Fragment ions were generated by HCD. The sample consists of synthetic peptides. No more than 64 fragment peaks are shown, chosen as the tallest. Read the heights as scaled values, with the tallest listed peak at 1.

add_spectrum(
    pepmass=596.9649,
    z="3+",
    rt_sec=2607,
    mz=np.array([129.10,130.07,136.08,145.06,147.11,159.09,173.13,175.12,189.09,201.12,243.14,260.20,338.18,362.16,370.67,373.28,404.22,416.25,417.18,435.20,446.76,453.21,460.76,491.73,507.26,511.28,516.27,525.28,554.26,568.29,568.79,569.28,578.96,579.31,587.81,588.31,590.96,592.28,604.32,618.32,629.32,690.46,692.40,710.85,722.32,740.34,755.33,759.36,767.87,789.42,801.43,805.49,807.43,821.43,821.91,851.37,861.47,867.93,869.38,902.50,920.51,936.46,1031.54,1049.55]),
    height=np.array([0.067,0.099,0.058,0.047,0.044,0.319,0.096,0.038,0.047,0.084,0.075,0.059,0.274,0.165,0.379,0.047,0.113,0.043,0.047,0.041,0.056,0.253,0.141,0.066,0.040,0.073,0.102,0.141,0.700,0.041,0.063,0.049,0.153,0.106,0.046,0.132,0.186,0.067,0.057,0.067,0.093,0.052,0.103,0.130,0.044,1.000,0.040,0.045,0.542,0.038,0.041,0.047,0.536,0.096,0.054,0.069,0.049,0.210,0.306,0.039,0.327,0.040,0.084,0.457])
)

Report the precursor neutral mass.
The expression (m/z − 1.00728) × 3 evaluates to 1787.873 Da.

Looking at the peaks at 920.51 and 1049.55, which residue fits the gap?
Peak-to-peak difference 129.04; matches glutamate (E), residue mass 129.04.

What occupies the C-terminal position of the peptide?
That is arginine (R).

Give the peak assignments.
136.08 = imm Y, 175.12 = y1, 189.09 = b2, 338.18 = y2, 362.16 = y5-NH3^2, 370.67 = y5^2, 404.22 = b7^2, 416.25 = b4, 435.20 = y6^2, 453.21 = y3, 460.76 = b8^2, 491.73 = y7^2, 516.27 = b9-H2O^2, 525.28 = b9^2, 554.26 = y4, 579.31 = b5, 590.96 = parent-H2O^3, 618.32 = b10^2, 692.40 = b6, 722.32 = y5-H2O, 740.34 = y5, 789.42 = b7-H2O, 807.43 = b7, 851.37 = y6-H2O, 869.38 = y6, 902.50 = b8-H2O, 920.51 = b8, 1031.54 = b9-H2O, 1049.55 = b9

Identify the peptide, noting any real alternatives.
STKVYLDLEWTDYR (prob. 0.99)

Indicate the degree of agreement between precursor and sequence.
theoretical_mz=596.9649; error=-0.1 ppm.